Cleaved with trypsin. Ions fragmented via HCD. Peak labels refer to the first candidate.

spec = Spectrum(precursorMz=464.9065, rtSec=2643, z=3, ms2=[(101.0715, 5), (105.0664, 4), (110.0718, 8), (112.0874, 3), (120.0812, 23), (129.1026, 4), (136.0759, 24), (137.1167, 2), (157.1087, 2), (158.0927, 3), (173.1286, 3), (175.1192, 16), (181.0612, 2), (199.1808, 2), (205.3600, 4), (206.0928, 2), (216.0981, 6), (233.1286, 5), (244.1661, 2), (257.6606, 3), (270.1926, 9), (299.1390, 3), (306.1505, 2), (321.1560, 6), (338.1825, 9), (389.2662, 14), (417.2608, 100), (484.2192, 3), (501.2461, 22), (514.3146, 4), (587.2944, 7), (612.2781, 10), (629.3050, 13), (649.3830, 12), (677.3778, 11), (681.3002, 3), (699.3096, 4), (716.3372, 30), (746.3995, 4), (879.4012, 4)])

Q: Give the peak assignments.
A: 417.2608 -> b(3), 716.3372 -> y(5), 136.0759 -> imm Y, 120.0812 -> imm F, 501.2461 -> y(3), 175.1192 -> y(1), 389.2662 -> a(3), 629.3050 -> y(4), 649.3830 -> a(5), 677.3778 -> b(5), 612.2781 -> y(4)-NH3, 270.1926 -> b(2), 338.1825 -> y(2), 216.0981 -> SQ internal, 321.1560 -> y(2)-NH3, 101.0715 -> imm Q, 699.3096 -> y(5)-NH3, 746.3995 -> b(6)-H2O, 879.4012 -> y(6), 514.3146 -> b(4), 257.6606 -> b(4)++, 158.0927 -> y(1)-NH3, 484.2192 -> y(3)-NH3, 112.0874 -> imm R-NH3, 157.1087 -> y(1)-H2O

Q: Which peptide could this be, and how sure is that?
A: RLFPYSQYYR
Confidence in the match: 99%

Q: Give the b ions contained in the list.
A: b2, b3, b4 and b5.

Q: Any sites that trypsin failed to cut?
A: After R1; 1 in total.